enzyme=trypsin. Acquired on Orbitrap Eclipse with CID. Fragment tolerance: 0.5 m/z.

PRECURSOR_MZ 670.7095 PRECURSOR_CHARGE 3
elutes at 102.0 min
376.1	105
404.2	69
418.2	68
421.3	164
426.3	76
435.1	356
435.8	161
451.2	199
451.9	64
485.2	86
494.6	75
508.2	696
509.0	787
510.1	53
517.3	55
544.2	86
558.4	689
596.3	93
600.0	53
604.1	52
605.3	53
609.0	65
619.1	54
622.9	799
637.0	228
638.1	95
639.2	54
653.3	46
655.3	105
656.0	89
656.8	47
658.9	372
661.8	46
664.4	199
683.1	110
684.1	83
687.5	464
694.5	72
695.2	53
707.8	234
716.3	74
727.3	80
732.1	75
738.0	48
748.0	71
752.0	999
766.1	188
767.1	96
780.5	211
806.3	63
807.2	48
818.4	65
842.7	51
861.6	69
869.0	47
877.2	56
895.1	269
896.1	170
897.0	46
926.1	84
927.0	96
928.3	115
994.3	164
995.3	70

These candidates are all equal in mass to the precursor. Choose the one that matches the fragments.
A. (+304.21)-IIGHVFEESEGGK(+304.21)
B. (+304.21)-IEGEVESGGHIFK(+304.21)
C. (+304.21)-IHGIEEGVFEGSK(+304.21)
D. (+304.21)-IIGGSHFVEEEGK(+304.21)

Best fit: D
How many b and y ions does each candidate match? 7 for A, 6 for B, 4 for C and 16 for D.

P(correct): 99%
Peaks accounted for: y_1 (451.2) | y_2 (508.2) | y_3 (637.0) | y_4 (766.1) | y_5 (895.1) | y_6 (994.3) | y_9++ (683.1) | b_1 (418.2) | b_5 (732.1) | b_6++ (435.1) | b_7++ (509.0) | b_8++ (558.4) | b_9++ (622.9) | b_10++ (687.5) | b_11++ (752.0) | b_12++ (780.5) | y_3-H2O (619.1) | y_5-H2O (877.2) | y_3 M+1 (638.1) | y_4 M+1 (767.1) | y_5 M+1 (896.1) | y_6 M+1 (995.3)